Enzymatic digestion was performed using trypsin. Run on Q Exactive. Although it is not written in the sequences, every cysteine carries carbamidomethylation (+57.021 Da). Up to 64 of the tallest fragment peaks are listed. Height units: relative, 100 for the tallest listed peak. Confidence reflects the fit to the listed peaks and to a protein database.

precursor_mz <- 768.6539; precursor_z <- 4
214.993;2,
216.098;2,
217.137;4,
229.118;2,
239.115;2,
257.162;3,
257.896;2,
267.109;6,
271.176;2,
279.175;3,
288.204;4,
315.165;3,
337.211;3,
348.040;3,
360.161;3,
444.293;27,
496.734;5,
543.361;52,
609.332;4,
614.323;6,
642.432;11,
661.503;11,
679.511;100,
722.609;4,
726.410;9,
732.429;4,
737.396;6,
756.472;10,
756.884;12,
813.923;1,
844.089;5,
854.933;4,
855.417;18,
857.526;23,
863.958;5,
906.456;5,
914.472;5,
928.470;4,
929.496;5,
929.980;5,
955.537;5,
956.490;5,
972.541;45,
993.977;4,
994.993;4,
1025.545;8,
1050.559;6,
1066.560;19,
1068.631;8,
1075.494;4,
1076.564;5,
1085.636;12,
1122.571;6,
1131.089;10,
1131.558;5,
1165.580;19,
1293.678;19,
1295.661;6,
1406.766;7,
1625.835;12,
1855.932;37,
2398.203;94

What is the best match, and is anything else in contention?
ALGKEQVGELKDEDITEMLDTNVVGVIR
Match confidence: confident, 99%
Close rivals: none close

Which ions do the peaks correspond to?
y5 543.361
y9 972.541
b17 1855.932
y4 444.293
y8 857.526
b16-NH3++ 855.417
y10 1085.636
b14++ 756.884
b15 1625.835
y6 642.432
y7 756.472
b7 726.410
b10 1025.545
y9-NH3 955.537
b16++ 863.958
b17++ 928.470
y2 288.204
b18++ 993.977
b16-H2O++ 854.933
b6-H2O 609.332
MLD internal 360.161
GKE internal 315.165
y2-NH3 271.176
DI internal 229.118
TN internal 216.098

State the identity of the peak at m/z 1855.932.
The peak at m/z 1855.932 is assigned to b17, which represents the first 17 residues (ALGKEQVGELKDEDITE), charge 1+.

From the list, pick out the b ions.
b7, b10, b14, b15, b16, b17 and b18.